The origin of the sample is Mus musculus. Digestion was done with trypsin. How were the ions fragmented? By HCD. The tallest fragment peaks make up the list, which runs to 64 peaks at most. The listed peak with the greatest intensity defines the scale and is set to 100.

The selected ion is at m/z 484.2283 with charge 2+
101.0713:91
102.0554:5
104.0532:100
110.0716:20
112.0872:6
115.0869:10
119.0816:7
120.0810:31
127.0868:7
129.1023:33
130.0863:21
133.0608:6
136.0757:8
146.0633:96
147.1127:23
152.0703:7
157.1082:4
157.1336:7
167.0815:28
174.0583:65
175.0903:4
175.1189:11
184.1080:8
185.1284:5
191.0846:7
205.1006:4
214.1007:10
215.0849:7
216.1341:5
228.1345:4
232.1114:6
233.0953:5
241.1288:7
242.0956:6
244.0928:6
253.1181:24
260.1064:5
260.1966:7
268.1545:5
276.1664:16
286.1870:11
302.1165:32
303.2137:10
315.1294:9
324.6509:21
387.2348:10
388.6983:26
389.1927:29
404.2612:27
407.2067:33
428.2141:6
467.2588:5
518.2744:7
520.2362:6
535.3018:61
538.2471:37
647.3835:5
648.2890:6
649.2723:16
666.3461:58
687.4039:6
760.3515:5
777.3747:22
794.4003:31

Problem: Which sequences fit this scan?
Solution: [+42.0106]-MQMMTRK (confidence 99%)

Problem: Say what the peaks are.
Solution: 101.07: immonium Q; 104.05: immonium M; 112.09: immonium R-NH3; 129.10: y_1-H2O+; 130.09: y_1-NH3+; 146.06: a_1+; 147.11: y_1+; 174.06: b_1+; 205.10: internal MT-CO; 215.08: internal MT-H2O; 232.11: internal QM-CO; 233.10: internal MT; 260.11: internal QM; 268.15: y_4++; 286.19: y_2-NH3+; 302.12: b_2+; 303.21: y_2+; 387.23: y_3-NH3+; 388.70: y_6-H2O++; 389.19: y_6-NH3++; 404.26: y_3+; 518.27: y_4-NH3+; 520.24: internal MMTR; 535.30: y_4+; 666.35: y_5+; 777.37: y_6-NH3+; 794.40: y_6+

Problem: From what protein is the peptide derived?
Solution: Anoctamin-6 (Ano6, Q6P9J9), residues 1 to 7.

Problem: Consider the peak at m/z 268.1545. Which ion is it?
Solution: Peak m/z 268.1545 -> y_4++: the last 4 residues (MTRK), charge 2+.

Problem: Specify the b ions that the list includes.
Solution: b1 and b2.

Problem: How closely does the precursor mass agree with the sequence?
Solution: Error -3.0 ppm vs. calculated m/z 484.2297.